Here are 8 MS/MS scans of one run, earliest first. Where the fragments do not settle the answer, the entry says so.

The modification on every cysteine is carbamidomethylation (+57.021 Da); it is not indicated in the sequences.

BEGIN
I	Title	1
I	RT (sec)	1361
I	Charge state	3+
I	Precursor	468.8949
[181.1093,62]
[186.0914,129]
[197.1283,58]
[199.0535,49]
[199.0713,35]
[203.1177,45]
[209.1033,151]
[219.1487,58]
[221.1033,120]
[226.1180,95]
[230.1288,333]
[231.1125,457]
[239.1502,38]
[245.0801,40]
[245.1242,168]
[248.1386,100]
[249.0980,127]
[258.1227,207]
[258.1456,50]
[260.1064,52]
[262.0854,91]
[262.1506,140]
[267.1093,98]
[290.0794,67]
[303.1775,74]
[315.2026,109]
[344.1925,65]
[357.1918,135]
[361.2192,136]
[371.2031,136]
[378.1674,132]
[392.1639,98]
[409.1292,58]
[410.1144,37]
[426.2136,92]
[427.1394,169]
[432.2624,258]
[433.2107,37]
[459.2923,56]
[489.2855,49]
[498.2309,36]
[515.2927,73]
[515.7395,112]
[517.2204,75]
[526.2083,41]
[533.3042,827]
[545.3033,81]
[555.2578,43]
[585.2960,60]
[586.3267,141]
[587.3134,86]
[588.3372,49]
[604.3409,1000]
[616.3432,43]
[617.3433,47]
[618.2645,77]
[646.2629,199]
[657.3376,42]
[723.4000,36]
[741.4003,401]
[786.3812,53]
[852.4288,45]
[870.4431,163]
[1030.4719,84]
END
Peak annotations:
ion	m/z
int HA-CO	181.11
int HA	209.10
y2-NH3	245.12
a2	248.14
int EH-H2O	249.10
b2-H2O	258.12
int AVS	258.15
int VC	260.11
int CE-CO	262.09
y2	262.15
int EH	267.11
int CE	290.08
y3-NH3	344.19
b3-H2O	357.19
y3	361.22
y7 2+	371.20
b6-H2O 2+	392.16
int CEH-H2O	409.13
int CEH	427.14
y5-H2O	515.29
y9 2+	515.74
b4-H2O	517.22
int VCEH	526.21
y5	533.30
y6-H2O	586.33
y6-NH3	587.31
y6	604.34
b5-H2O	646.26
y7	741.40
y8-H2O	852.43
y8	870.44
y9	1030.47
Top hit: QFVCEHATAVSR
Est. probability: 0.99
Other possibilities: -

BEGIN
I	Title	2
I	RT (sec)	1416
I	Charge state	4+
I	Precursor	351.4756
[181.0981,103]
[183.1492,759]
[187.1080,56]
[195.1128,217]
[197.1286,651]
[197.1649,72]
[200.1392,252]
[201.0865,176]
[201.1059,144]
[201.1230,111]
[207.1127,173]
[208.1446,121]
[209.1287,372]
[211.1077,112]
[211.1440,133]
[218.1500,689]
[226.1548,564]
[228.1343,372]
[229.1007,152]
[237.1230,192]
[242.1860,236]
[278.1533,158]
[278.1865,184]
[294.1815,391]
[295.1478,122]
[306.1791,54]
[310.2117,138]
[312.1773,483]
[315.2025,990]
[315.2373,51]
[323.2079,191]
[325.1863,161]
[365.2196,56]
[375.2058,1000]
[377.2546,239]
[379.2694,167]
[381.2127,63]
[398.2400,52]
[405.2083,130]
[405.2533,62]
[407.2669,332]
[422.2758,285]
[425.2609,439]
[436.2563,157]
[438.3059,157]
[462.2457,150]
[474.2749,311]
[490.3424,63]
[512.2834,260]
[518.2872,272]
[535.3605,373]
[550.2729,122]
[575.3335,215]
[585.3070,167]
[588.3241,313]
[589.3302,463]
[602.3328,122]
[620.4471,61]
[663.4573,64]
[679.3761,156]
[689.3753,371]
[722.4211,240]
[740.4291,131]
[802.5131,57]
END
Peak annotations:
ion	m/z
y2-H2O	200.14
y2-NH3	201.12
b2-H2O	208.14
b2-NH3	209.13
y2	218.15
b2	226.15
int PPV	294.18
b3-NH3	306.18
int PVI	310.21
y3	315.20
b3	323.21
int PIN	325.19
y4-H2O	398.24
b4-NH3	405.25
int PPVI	407.27
b4	422.28
int PVIK	438.31
y5-H2O	512.28
b5	535.36
b6	663.46
y7-H2O	722.42
y7	740.43
Top hit: KPPVIKPINTPAK
Est. probability: 0.99
Other possibilities: -

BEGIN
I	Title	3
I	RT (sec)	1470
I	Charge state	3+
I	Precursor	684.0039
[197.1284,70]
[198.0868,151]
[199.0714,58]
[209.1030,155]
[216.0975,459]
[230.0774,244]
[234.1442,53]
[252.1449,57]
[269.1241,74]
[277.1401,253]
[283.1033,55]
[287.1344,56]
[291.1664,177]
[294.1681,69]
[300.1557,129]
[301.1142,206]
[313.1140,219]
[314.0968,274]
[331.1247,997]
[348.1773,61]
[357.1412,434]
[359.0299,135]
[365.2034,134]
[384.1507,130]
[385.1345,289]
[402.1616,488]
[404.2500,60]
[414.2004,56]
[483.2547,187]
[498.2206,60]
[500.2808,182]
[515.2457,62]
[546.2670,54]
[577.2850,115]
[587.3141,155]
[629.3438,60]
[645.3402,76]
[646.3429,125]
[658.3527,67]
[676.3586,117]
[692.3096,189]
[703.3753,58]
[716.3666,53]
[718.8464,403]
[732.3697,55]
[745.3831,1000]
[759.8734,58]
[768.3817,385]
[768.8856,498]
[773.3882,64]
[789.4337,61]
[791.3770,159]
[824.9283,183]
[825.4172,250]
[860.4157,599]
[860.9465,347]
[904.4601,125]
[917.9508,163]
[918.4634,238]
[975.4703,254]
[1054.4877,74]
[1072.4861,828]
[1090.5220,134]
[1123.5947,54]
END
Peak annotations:
ion	m/z
int PV	197.13
b2-H2O	198.09
b2-NH3	199.07
int AH	209.10
b2	216.10
int ND	230.08
y2-NH3	287.13
int HR	294.17
int DAL	300.16
int NDA	301.11
b3-H2O	313.11
b3-NH3	314.10
b3	331.12
int AHR	365.20
b4-H2O	384.15
b4-NH3	385.13
b4	402.16
int NDAL	414.20
y4-NH3	483.25
b5-NH3	498.22
y4	500.28
b5	515.25
y5	587.31
y6	658.35
y13 2+	718.85
y7	745.38
y14-NH3 2+	759.87
y14 2+	768.38
y14 2+ isotope	768.89
y15 2+	824.93
y8	860.42
y17 2+	917.95
y10-H2O	1054.49
y10	1072.49
Top hit: TNDALVAHRPDDSASPVER
Est. probability: 0.99
Other possibilities: -

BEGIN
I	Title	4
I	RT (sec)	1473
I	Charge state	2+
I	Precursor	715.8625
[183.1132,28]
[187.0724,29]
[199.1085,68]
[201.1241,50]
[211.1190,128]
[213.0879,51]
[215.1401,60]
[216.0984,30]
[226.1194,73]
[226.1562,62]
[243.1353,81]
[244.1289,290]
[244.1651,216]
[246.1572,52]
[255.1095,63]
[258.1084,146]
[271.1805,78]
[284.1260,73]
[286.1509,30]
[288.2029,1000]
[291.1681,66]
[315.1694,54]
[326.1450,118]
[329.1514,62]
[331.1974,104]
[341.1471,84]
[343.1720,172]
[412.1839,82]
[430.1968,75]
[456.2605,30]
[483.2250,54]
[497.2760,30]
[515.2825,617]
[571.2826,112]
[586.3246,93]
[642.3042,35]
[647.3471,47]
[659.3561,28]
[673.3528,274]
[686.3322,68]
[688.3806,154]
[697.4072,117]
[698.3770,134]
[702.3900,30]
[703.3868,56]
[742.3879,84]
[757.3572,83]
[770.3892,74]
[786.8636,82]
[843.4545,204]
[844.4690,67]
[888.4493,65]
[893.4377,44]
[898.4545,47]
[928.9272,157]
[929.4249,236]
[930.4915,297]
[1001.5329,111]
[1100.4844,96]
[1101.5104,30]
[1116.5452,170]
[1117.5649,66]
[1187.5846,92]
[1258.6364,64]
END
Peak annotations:
ion	m/z
int ASG	216.10
b3-H2O	226.12
y2-H2O	226.16
b3	244.13
y2	244.17
int AAD	258.11
b4	315.17
y3	331.20
b5-H2O	412.18
b5	430.20
b6-H2O	483.23
y5-H2O	497.28
y5	515.28
y6	586.32
y7	673.35
y9	843.45
y10	930.49
y11	1001.53
y12	1116.55
y13	1187.58
y14	1258.64
Top hit: TAAADASGISAPSSPK
Est. probability: 0.99
Other possibilities: -

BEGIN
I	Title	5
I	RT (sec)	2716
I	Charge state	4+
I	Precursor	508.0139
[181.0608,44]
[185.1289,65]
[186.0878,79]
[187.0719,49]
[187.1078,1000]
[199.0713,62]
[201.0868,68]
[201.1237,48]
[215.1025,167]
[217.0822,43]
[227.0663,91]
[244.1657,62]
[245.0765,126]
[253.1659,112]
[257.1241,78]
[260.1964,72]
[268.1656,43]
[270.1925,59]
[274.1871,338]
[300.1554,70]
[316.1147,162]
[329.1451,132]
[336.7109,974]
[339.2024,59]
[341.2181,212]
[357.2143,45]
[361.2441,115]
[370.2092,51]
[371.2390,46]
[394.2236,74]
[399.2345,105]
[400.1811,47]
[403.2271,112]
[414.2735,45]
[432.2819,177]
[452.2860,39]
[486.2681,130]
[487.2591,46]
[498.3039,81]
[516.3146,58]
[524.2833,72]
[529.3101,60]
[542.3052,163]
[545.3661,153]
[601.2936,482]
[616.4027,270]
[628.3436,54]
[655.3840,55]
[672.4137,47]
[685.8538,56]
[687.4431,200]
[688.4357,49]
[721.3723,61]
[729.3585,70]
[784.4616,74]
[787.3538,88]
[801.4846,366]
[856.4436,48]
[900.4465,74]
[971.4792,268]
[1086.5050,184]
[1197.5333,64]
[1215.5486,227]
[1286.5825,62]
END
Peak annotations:
ion	m/z
y2	274.19
int DAL	300.16
int AED	316.11
y5 2+	336.71
int LRT	371.24
y6 2+	394.22
int IRE	399.23
y3	403.23
int DLRT	486.27
int IREV	498.30
y4-NH3	542.31
y10-NH3 2+	628.34
y5-NH3	655.38
y5	672.41
y11-NH3 2+	685.85
y12-NH3 2+	721.37
Top hit: AAEDALADLRTDDIREVR
Est. probability: 0.60
Other possibilities: -

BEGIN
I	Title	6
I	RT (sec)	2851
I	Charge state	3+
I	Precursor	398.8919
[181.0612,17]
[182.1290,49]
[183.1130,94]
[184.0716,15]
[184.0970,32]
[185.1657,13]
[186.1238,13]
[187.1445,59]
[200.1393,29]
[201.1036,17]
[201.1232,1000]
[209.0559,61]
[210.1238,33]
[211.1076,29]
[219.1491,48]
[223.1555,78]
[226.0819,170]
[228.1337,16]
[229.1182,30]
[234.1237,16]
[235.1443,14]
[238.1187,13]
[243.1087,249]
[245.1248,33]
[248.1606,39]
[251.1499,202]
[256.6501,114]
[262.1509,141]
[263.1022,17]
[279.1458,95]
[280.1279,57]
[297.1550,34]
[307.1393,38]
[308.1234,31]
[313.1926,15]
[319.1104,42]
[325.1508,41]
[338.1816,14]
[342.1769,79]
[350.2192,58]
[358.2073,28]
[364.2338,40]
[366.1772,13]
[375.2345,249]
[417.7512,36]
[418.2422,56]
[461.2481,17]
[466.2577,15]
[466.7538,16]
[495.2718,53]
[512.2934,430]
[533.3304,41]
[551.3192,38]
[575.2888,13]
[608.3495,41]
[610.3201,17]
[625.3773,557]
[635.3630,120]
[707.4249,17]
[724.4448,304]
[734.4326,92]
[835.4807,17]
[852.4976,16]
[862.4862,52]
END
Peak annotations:
ion	m/z
int IN-CO	200.14
a2	201.12
b2-H2O	211.11
int LH-CO	223.16
int IN	228.13
b2	229.12
int NQ	243.11
y2-NH3	245.12
int LH	251.15
y4 2+	256.65
y2	262.15
y5 2+	313.19
b3-H2O	325.15
int HLS	338.18
int NQV	342.18
int VLH	350.22
y3-NH3	358.21
int LHL	364.23
y3	375.23
y7-H2O 2+	417.75
y7-NH3 2+	418.24
y4-NH3	495.27
y4	512.29
y5-NH3	608.35
y5	625.38
y6-NH3	707.42
y6	724.44
y7-NH3	835.48
y7	852.50
Top hit: DINQVLHLSR
Est. probability: 0.99
Other possibilities: -

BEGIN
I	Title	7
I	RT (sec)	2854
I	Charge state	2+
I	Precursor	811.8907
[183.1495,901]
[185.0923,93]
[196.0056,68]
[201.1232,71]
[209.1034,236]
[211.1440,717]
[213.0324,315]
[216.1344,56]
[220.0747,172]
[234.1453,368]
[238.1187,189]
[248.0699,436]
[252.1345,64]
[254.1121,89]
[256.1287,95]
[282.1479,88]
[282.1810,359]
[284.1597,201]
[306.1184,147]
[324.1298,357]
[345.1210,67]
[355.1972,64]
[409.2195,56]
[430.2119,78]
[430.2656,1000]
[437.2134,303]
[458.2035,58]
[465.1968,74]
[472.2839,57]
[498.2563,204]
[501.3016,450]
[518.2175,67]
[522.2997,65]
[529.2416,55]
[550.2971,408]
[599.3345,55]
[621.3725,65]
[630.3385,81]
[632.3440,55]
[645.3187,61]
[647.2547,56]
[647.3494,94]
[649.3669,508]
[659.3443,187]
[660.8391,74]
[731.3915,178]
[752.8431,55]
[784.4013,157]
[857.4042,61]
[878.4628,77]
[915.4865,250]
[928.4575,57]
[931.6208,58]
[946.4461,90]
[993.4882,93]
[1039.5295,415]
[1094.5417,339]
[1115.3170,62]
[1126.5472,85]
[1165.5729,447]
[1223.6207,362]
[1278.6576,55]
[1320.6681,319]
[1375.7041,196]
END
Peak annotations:
ion	m/z
y2-H2O	216.13
a2	220.07
y2	234.15
b2	248.07
int PLA	282.18
int PVS	284.16
b3	345.12
int APVS	355.20
a4	430.21
y4	430.27
b4	458.20
int TDFT	465.20
int PLATD	498.26
y5	501.30
b5	529.24
y6	630.34
y7	731.39
y8	878.46
y9	993.49
y10	1094.54
y11	1165.57
y12	1278.66
y13	1375.70
Top hit: SCPLATDFTEAPVSK
Est. probability: 0.99
Other possibilities: -

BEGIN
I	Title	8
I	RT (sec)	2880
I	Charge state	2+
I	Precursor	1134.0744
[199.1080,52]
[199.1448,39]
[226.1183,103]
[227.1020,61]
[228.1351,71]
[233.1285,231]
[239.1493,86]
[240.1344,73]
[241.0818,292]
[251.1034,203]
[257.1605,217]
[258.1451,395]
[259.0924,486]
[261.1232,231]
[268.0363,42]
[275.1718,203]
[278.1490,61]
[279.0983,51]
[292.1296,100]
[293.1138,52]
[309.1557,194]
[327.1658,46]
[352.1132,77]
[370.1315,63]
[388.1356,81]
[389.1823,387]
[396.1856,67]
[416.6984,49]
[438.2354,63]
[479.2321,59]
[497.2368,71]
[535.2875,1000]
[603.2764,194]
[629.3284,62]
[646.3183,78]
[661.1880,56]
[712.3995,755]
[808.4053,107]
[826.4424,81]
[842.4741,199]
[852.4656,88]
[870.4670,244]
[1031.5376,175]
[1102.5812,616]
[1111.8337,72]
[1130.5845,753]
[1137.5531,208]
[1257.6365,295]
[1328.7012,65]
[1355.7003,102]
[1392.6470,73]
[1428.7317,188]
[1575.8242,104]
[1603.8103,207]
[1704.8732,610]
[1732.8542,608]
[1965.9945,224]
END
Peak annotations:
ion	m/z
int TP	199.11
b2	199.14
int PGA	226.12
int EP	227.10
int PY-CO	233.13
y2-H2O	257.16
y2-NH3	258.15
int PY	261.12
y2	275.17
int YQ	292.13
int PGAT	327.17
int PYQ	389.18
y3	438.24
y4	535.29
int PGATFE	603.28
y5-H2O	646.32
b6	712.40
a8	842.47
b8-H2O	852.47
b8	870.47
b10	1130.58
y10	1137.55
b13	1355.70
a15	1575.82
b15	1603.81
b16	1732.85
Top hit: VVERLDGTPYPGATFEPYQK
Est. probability: 0.90
Other possibilities: -

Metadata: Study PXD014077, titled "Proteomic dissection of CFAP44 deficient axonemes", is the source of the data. Source organism: Leishmania mexicana MHOM/GT/2001/U1103. The sample: strain: MHOM/GT/2001/U1103 Cas9 T7; material: flagellar skeletons (axonemes) of promastigotes; genotype: parental (Cas9 T7); extract: detergent- and salt-insoluble flagellar skeleton fraction. Digestion protease: trypsin. The measurements used Q Exactive as the mass spectrometer and HCD for fragmentation.